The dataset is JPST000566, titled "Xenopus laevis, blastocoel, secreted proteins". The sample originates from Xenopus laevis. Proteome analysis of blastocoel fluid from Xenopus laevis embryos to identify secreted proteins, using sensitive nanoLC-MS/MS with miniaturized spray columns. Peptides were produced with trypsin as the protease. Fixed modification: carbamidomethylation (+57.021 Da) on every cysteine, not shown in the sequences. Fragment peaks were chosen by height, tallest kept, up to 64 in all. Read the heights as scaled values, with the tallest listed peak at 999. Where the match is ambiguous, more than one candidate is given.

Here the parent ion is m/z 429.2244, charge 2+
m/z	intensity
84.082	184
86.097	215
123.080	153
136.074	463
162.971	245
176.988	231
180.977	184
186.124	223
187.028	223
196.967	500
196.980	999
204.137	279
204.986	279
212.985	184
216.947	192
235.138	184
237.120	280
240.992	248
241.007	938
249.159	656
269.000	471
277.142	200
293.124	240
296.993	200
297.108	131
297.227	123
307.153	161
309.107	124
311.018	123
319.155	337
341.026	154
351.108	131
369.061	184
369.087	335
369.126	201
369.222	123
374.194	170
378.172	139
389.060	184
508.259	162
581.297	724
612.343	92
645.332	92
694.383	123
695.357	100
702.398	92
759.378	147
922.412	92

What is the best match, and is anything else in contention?
YIYVDGK, 99%

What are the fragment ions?
84.08	imm K-17
86.10	imm L/I
136.07	imm Y
186.12	y2-18
204.14	y2
249.16	a2
319.16	y3
378.17	internal YVD
581.30	y5
694.38	y6

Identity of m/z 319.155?
At m/z 319.155 the ion is y3, which denotes the last 3 residues (DGK), charge 1+.

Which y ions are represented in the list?
y2, y3, y5 and y6.

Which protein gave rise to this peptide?
MGC81160 protein (ovos2.L, Q6NRX1), residues 1039 to 1045 (other genes whose proteins hold it: 1).

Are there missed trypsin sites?
Missed sites: 0.